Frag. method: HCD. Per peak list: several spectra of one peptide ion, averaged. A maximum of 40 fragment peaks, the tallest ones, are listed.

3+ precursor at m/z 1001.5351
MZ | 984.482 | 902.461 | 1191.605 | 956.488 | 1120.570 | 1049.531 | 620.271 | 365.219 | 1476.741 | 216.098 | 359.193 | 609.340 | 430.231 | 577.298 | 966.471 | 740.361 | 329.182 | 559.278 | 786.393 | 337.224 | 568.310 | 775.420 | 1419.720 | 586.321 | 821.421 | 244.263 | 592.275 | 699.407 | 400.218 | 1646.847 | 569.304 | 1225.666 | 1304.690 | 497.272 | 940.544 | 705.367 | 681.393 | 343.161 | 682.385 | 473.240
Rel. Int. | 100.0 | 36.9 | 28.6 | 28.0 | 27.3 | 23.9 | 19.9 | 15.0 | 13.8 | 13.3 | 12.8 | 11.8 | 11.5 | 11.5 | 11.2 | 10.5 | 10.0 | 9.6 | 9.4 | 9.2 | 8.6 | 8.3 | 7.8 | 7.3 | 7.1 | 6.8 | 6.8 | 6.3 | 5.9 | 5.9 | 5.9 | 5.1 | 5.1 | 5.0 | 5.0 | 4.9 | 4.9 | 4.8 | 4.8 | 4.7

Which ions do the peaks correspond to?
[(359.19, "y3 +PDK"), (430.23, "y4 +A"), (559.28, "y5 +E"), (902.46, "y8 +PFV"), (1049.53, "y9 +F"), (1120.57, "y10 +A"), (1191.61, "y11 +A"), (1304.69, "y12 +I"), (1419.72, "y13 +D"), (1476.74, "y14 +G"), (1646.85, "y16 +GL"), (216.10, "b2 +TN"), (329.18, "b3 +L"), (400.22, "b4 +A"), (586.32, "b6 +SV"), (699.41, "b7 +I"), (940.54, "b9 +LQ"), (568.31, "b6-H2O"), (681.39, "b7-H2O"), (682.39, "b7-NH3"), (1225.67, "b12-H2O"), (343.16, "internal GLGD"), (473.24, "internal PFVE"), (569.30, "b6-H2O iso1")]

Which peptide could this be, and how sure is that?
TNLASVILQMTALGLGDIAAFPFVEAPDK
Match confidence: 99%